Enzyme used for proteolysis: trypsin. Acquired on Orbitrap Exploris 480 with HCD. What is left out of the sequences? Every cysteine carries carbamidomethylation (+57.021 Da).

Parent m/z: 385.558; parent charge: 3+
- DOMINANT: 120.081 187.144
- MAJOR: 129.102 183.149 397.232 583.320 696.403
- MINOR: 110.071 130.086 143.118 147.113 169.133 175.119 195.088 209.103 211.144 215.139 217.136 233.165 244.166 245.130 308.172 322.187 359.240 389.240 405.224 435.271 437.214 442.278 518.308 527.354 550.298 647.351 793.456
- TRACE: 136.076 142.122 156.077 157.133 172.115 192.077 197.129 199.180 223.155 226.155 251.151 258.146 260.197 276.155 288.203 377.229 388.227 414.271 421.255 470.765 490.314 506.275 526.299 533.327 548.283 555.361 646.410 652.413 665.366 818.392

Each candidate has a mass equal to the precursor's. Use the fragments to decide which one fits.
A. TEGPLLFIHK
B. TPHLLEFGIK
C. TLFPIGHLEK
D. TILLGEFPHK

Answer: C, TLFPIGHLEK.

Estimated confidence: 99%
Peak annotations: 147.113 -> y1; 276.155 -> y2; 389.240 -> y3; 526.299 -> y4; 583.320 -> y5; 696.403 -> y6; 793.456 -> y7; 397.232 -> y7++; 470.765 -> y8++; 215.139 -> b2; 129.102 -> y1-H2O; 130.086 -> y1-NH3; 258.146 -> y2-H2O; 388.227 -> y7-H2O++; 197.129 -> b2-H2O; 187.144 -> a2; 183.149 -> PI-CO internal; 195.088 -> GH internal; 211.144 -> PI internal; 223.155 -> HL-CO internal; 245.130 -> FP internal; 251.151 -> HL internal; 308.172 -> IGH internal; 405.224 -> PIGH internal; 421.255 -> IGHL internal; 437.214 -> GHLE internal; 518.308 -> PIGHL internal; 647.351 -> PIGHLE internal; 110.071 -> Imm-H; 120.081 -> Imm-F
Probable second peptide in the scan: AHILPLM(ox)ALR (3+, m/z 384.23): 175.119 -> y1; 209.103 -> b2; 288.203 -> y2; 322.187 -> b3; 359.240 -> y3; 435.271 -> b4; 506.275 -> y4